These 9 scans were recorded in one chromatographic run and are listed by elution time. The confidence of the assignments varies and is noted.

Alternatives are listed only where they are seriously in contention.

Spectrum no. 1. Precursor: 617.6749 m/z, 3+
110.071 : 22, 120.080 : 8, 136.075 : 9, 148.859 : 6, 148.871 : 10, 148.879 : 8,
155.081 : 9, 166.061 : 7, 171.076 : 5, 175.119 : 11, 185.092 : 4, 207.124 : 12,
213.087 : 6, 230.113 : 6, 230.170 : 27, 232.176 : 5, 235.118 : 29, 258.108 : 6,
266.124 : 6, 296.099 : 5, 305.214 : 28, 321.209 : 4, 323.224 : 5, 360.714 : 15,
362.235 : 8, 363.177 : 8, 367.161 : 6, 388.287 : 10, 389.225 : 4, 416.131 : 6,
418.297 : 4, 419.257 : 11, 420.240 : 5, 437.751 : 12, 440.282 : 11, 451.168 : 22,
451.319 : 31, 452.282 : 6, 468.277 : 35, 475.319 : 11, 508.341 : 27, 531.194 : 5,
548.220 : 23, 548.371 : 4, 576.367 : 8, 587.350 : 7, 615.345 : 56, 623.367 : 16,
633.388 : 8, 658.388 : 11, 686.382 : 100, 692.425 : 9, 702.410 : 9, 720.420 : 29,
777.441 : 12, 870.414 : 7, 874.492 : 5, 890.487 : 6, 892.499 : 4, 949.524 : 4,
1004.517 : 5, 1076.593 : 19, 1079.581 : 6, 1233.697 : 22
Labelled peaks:
y1 +K[+304.2071]	451.319
y2 +G	508.341
y3 +D	623.367
y4(2+) +P	360.714
y5 +G	777.441
y5(2+)	389.225
y6 +P	874.492
y6(2+)	437.751
b1 +[+304.2071]-G	362.235
b2 +L	475.319
b3 +T	576.367
b4 +G	633.388
b5 +S	720.420
b7 +P[+15.9949]G	890.487
b5-H2O	702.410
a3	548.371
a5	692.425
int GSP[+15.9949]	258.108
int PGPD	367.161
whole tag	305.214
Best hit: [+304.2071]-GLTGSP[+15.9949]GSPGPDGK[+304.2071] [low] / [+304.2071]-GLTGSPGSP[+15.9949]GPDGK[+304.2071] [very low]
The doubt is over which residue is modified.
Neutral mass: 1850.003 Da

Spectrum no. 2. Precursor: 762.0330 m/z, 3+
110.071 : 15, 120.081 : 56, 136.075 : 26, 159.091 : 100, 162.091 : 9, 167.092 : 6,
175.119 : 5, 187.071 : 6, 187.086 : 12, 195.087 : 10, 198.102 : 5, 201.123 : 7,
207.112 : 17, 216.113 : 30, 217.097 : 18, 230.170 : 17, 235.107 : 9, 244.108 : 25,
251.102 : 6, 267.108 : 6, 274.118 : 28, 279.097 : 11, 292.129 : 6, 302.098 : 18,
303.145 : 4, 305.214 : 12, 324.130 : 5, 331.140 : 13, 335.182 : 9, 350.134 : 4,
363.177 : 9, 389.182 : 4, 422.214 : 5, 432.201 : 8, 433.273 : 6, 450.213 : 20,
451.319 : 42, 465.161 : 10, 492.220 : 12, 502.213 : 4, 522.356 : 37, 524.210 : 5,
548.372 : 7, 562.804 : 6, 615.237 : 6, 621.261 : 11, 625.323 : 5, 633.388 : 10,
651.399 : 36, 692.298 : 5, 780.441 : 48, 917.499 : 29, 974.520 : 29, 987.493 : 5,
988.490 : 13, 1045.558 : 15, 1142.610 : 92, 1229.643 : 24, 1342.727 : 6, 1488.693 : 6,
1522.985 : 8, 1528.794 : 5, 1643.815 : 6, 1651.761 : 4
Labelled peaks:
y1 +K[+304.2071]	451.319
y2 +A	522.356
y3 +E	651.399
y4 +E	780.441
y5 +H	917.499
y6 +G	974.520
y7 +A	1045.558
y8 +P	1142.610
y9 +S	1229.643
y10 +L	1342.727
y12 +AD	1528.794
y13 +D	1643.815
b2 +FS	235.107
b3 +G	292.129
y3-H2O	633.388
y8-H2O(2+)	562.804
b2-H2O	217.097
b3-H2O	274.118
a2	207.112
int GH-CO	167.092
int DA	187.071
int GH	195.087
int LS	201.123
int GW-CO	216.113
int GW	244.108
int YD-CO	251.102
int HE	267.108
int YD	279.097
int DAD	302.098
int GHE	324.130
int SGW	331.140
int YDA	350.134
int PAGH	363.177
int YDAD	465.161
int PAGHE	492.220
int PAGHEE	621.261
imm(H)	110.071
imm(F)	120.081
imm(Y)	136.075
imm(W)	159.091
whole tag	305.214
Best hit: FSGWYDADLSPAGHEEAK[+304.2071] [high]
Molecular formula: C97[13C]7H147N23[15N]2O33
Calculated monoisotopic mass: 2283.0769 Da
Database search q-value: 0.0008
Organism: Mus musculus
Neutral mass: 2283.077 Da

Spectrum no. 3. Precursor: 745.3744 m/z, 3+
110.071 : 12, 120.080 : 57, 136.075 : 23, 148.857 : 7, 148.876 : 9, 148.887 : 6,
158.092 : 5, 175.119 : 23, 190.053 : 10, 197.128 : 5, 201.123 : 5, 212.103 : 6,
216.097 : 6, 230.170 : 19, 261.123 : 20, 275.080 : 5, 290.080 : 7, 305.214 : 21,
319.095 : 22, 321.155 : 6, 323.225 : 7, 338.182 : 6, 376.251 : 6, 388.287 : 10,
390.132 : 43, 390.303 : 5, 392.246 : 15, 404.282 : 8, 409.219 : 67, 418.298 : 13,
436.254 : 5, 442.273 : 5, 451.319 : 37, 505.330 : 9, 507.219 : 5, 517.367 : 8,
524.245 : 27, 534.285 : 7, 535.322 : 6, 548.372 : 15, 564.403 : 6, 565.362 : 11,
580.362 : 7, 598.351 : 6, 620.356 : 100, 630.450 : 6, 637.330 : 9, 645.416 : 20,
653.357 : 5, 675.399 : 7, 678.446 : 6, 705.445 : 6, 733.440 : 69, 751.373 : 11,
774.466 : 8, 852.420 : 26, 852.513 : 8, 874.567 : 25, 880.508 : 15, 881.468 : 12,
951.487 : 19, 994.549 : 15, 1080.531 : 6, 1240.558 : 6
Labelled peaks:
y1 +R	175.119
y2 +Y	338.182
y3 +A	409.219
y4 +N[+0.9840]	524.245
y5 +L	637.330
y6 +N	751.373
y7 +T	852.420
y8 +V	951.487
y9 +E	1080.531
y10 +C[+57.0215]	1240.558
b1 +[+304.2071]-S	392.246
b2 +L	505.330
b3 +D	620.356
b4 +L	733.440
b5 +F	880.508
b6 +N	994.549
y1-NH3	158.092
y2-NH3	321.155
y4-NH3	507.219
a4	705.445
a5	852.513
int VT	201.123
int TN	216.097
int NC[+57.0215]	275.080
int C[+57.0215]E	290.080
imm(F)	120.080
imm(Y)	136.075
whole tag	305.214
Best hit: [+304.2071]-SLDLFNC[+57.0215]EVTNLN[+0.9840]AYR [high]
Molecular formula: C91[13C]7H153N23[15N]2O32S
Calculated monoisotopic mass: 2233.1010 Da
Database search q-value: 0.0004
Organism: Mus musculus
Neutral mass: 2233.101 Da

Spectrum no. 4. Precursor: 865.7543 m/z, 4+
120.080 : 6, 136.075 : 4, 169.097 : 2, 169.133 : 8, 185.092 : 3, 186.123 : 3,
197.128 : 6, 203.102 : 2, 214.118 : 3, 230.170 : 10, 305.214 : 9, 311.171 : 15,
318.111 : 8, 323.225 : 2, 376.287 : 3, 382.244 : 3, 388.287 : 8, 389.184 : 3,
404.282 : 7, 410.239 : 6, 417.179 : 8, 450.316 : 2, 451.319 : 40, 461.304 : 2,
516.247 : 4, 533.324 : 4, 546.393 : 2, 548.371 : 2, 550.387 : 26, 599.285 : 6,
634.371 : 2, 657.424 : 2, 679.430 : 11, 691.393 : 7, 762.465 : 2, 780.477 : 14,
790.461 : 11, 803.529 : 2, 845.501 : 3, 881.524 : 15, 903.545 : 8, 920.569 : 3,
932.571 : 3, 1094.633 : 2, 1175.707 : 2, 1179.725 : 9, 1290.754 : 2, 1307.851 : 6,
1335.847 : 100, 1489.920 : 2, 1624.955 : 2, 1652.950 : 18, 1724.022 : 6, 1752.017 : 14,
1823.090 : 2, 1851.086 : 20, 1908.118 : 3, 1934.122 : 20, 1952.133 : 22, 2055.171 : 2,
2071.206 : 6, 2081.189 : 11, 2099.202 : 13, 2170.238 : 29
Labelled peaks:
y1 +K[+304.2071]	451.319
y2 +V	550.387
y3 +E	679.430
y4 +T	780.477
y5 +T	881.524
y7 +NV	1094.633
y9 +PV	1290.754
b1 +[+304.2071]-V	404.282
b2 +E	533.324
b3 +T	634.371
b4 +G	691.393
b5 +V	790.461
b6 +L	903.545
b7 +K[+304.2071]	1335.847
b9 +PG	1489.920
b10 +M[+31.9898]	1652.950
b11 +V	1752.017
b12 +V	1851.086
b13 +T	1952.133
b14 +F	2099.202
b15 +A	2170.238
y4-H2O	762.465
b13-H2O	1934.122
b14-H2O	2081.189
a1	376.287
a7	1307.851
a10	1624.955
a11	1724.022
a12	1823.090
a14	2071.206
int AP	169.097
int PV-CO	169.133
int TT-H2O	185.092
int VN-CO	186.123
int PV	197.128
int TT	203.102
int VN	214.118
int PVN	311.171
int PGM[+31.9898]	318.111
int PVNV	410.239
int PGM[+31.9898]V	417.179
int PGM[+31.9898]VV	516.247
int LK[+304.2071]	546.393
imm(F)	120.080
whole tag	305.214
Best hit: [+304.2071]-VETGVLK[+304.2071]PGM[+31.9898]VVTFAPVNVTTEVK[+304.2071] [fairly high]
Molecular formula: C138[13C]21H266N30[15N]6O45S
Calculated monoisotopic mass: 3458.9880 Da
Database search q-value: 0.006
Organism: Mus musculus
Neutral mass: 3458.988 Da

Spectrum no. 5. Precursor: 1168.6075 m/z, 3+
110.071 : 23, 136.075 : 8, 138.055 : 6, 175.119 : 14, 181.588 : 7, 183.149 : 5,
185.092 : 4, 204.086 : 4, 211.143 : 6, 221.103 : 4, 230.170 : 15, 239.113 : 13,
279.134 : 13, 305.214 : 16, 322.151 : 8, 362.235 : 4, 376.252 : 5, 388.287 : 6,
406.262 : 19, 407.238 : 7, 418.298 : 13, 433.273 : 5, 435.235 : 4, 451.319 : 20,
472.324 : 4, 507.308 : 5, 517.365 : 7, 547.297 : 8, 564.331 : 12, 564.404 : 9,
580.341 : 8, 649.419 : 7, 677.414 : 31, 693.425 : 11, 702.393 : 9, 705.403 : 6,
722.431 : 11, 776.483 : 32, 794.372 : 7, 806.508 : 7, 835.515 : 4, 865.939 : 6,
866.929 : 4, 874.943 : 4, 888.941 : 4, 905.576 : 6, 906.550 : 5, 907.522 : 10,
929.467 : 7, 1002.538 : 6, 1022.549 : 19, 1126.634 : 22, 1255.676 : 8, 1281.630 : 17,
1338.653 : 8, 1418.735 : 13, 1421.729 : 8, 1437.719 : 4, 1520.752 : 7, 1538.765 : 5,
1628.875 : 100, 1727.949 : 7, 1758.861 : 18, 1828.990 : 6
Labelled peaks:
y1 +R	175.119
y4 +AIL	472.324
y6 +PH[+15.9949]	722.431
y7 +L	835.515
y8 +A	906.550
y10 +GY	1126.634
y11 +E	1255.676
y12 +Y	1418.735
y14 +PI	1628.875
y15 +V	1727.949
y16 +T	1828.990
b1 +[+304.2071]-T	406.262
b2 +T	507.308
b3 +G	564.331
b4 +I	677.414
b5 +V	776.483
b6 +M	907.522
b7 +D	1022.549
b10 +SGD	1281.630
b11 +G	1338.653
b12 +V	1437.719
b13 +T	1538.765
b15(2+) +HT	888.941
y6-NH3	705.403
b13-H2O	1520.752
b15-H2O	1758.861
b16-H2O(2+)	929.467
a4	649.419
int PI-CO	183.149
int PI	211.143
int TH-H2O	221.103
int TH	239.113
int PH[+15.9949]A	322.151
int HTVP	435.235
imm(H)	110.071
imm(Y)	136.075
whole tag	305.214
Best hit: [+304.2071]-TTGIVMDSGDGVTHTVPIYEGYALPH[+15.9949]AILR [low] / [+304.2071]-TTGIVMDSGDGVTHTVPIYEGYALP[+15.9949]HAILR [very low]
The doubt is over which residue is modified.
Neutral mass: 3502.801 Da

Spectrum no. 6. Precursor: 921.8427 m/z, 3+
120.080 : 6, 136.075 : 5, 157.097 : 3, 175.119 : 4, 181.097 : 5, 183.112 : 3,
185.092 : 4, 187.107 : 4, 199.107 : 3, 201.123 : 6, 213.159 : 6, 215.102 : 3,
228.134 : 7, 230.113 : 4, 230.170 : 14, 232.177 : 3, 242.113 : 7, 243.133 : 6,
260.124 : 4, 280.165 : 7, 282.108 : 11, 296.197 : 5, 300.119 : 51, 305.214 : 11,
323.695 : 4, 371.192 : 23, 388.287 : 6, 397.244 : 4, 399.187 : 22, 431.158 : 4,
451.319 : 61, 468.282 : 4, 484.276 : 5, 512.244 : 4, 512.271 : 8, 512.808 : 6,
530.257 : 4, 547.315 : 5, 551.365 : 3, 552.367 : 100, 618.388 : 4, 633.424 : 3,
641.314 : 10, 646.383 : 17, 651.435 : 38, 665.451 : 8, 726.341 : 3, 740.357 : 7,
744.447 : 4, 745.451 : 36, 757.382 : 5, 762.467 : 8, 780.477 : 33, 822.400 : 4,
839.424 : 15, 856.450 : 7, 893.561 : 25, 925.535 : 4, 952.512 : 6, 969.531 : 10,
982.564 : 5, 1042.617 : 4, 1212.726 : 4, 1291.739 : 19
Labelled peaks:
y1 +K[+304.2071]	451.319
y2 +T	552.367
y3 +V	651.435
y4 +E	780.477
y5 +L	893.561
y9	1291.739
b2 +LN	228.134
b5 +SNT	530.257
b7 +QV	757.382
b8 +V	856.450
b9 +L	969.531
y3-H2O	633.424
y4-H2O	762.467
b5-H2O	512.244
b7-NH3	740.357
b8-NH3	839.424
b9-NH3	952.512
int PS-CO	157.097
int LS-H2O	183.112
int PS	185.092
int DV-CO	187.107
int LS	201.123
int VL	213.159
int DV	215.102
int TQ	230.113
int SAT-H2O	242.113
int LE	243.133
int SAT	260.124
int PSD-H2O	282.108
int PSD	300.119
int PSDV	399.187
int MPSD	431.158
int PSDVL	512.271
int PSDVLE	641.314
whole tag	305.214
Best hit: LNSNTQVVLLSATMPSDVLEVTK[+304.2071] [high]
Molecular formula: C114[13C]7H208N28[15N]2O40S
Calculated monoisotopic mass: 2762.5060 Da
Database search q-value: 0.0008
Organism: Mus musculus
Neutral mass: 2762.506 Da

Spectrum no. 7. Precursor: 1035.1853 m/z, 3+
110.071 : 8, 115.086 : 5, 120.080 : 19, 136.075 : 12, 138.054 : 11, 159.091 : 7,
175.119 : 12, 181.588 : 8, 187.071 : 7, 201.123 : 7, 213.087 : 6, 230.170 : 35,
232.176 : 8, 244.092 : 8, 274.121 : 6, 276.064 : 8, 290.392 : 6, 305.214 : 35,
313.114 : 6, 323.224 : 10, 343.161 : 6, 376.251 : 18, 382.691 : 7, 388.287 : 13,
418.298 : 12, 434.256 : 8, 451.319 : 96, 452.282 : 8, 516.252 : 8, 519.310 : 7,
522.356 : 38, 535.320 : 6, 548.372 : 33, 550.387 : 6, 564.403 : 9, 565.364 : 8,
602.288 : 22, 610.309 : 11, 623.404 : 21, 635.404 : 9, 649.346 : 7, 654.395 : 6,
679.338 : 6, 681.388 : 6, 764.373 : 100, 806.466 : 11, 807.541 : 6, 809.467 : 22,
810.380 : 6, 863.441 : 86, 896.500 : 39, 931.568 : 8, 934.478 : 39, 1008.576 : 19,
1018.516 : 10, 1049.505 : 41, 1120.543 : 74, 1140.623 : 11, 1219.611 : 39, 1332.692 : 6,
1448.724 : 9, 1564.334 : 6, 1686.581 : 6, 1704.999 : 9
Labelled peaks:
y1 +K[+304.2071]	451.319
y2 +A	522.356
y3 +T	623.404
y5 +GE	809.467
y6 +S	896.500
y8 +ML	1140.623
b1 +[+304.2071]-A	376.251
b4 +EGS	649.346
b5 +D	764.373
b6 +V	863.441
b7 +A	934.478
b8 +N[+0.9840]	1049.505
b9 +A	1120.543
b10 +V	1219.611
b11 +L	1332.692
int EG	187.071
int LS	201.123
int DGA	244.092
int C[+57.0215]I	274.121
int DC[+57.0215]	276.064
whole tag	305.214
Best hit: [+304.2071]-AEGSDVAN[+0.9840]AVLDGADC[+57.0215]IMLSGETAK[+304.2071] [high]
Molecular formula: C117[13C]14H217N29[15N]4O48S2
Calculated monoisotopic mass: 3102.5346 Da
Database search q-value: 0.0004
Organism: Mus musculus
Neutral mass: 3102.534 Da

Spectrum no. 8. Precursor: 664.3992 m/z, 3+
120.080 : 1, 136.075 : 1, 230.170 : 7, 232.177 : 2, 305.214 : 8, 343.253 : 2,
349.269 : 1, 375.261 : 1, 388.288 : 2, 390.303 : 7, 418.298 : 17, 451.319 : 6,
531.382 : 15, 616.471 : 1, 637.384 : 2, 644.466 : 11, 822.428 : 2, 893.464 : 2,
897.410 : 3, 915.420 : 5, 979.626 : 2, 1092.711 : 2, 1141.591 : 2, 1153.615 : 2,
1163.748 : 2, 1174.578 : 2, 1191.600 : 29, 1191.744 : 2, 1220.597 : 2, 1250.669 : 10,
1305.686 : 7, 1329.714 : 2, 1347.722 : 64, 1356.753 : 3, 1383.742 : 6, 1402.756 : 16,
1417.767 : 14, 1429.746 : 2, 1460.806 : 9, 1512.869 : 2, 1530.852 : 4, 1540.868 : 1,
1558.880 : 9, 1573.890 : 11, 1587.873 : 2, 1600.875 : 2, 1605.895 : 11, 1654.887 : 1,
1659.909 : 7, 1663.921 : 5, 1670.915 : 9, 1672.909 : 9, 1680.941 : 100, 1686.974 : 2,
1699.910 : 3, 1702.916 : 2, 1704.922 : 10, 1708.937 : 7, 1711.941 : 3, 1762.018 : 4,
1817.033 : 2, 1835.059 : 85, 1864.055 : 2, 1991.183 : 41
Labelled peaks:
y1 +K[+304.2071]	451.319
y4 +YGE[+21.9819]	822.428
y5 +A	893.464
y7 +FL	1153.615
y8 +P	1250.669
y9 +P	1347.722
y10 +I	1460.806
y11 +I	1573.890
b1 +[+304.2071]-I	418.298
b2 +I	531.382
b3 +I	644.466
b11	1540.868
y9-H2O	1329.714
a1	390.303
a3	616.471
a11	1512.869
precursor	1991.183
imm(F)	120.080
imm(Y)	136.075
whole tag	305.214
Best hit: [+304.2071]-IIIPPFLAYGEK[+304.2071] with a sodium ion in place of a proton (+21.982 Da) (unlocalised) [fairly high]
Organism: Mus musculus
Neutral mass: 1990.176 Da

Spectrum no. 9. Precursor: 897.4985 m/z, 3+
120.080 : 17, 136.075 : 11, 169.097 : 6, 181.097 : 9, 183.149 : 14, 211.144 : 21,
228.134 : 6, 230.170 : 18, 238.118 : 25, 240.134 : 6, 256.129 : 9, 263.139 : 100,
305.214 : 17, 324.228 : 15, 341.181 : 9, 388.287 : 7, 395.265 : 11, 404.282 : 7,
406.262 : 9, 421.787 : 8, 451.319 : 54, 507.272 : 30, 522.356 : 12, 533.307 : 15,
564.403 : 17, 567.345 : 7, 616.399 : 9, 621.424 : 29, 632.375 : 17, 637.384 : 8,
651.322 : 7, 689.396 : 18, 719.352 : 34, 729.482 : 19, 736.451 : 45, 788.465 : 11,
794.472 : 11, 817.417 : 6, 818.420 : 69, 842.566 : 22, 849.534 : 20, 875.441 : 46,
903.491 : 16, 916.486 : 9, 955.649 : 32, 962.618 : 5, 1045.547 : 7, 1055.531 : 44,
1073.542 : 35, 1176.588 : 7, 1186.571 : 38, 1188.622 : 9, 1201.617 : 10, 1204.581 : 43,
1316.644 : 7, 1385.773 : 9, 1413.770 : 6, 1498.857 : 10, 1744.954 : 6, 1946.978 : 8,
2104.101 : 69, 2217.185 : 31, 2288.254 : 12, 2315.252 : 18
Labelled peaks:
y1 +K[+304.2071]	451.319
y2 +L	564.403
y3 +G	621.424
b2 +[+304.2071]-SD	507.272
b4 +PD	719.352
b5 +V	818.420
b6 +G	875.441
b8 +PT	1073.542
b9 +M	1204.581
b8-H2O	1055.531
b9-H2O	1186.571
a8	1045.547
a9	1176.588
int GPT-H2O	238.118
int GPT	256.129
int PLL	324.228
int PLLA	395.265
whole tag	305.214
Best hit: [+304.2071]-SDPDVGPTMPLLAMLLNGLK[+304.2071] [fairly high]
Molecular formula: C108[13C]14H206N24[15N]4O34S2
Calculated monoisotopic mass: 2689.5044 Da
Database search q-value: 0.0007
Organism: Mus musculus
Neutral mass: 2689.474 Da

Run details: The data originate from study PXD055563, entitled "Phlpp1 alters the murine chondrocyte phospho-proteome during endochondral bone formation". Species sampled: Mus musculus. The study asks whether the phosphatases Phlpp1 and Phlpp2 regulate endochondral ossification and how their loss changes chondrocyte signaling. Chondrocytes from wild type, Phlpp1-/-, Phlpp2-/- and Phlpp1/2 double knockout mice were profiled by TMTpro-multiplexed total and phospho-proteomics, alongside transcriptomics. Sample conditions: material: chondrocytes; extract: total protein (unenriched); fraction: 04. Enzyme used for proteolysis: trypsin. Spectra from Orbitrap Fusion Lumos.